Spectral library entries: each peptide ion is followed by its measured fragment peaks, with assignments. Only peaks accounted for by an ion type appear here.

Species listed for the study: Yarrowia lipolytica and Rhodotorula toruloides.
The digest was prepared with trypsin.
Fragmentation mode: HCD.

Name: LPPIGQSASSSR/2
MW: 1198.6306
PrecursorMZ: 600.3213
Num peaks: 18
112.0862 14 immonium R-NH3
175.1174 112 y1
183.1478 167 a2
211.1425 112 b2
308.1949 34 b3
418.2030 37 y4-H2O
421.2757 20 b4
489.2413 39 y5-H2O
495.2528 137 y10++
543.7798 999 y11++
591.3060 22 precursor-H2O++
594.2850 43 y6
722.3438 21 y7
779.3632 149 y8
892.4504 66 y9
972.4591 20 y10-NH3
989.5004 707 y10
1086.5416 20 y11
Match confidence: confident, 99%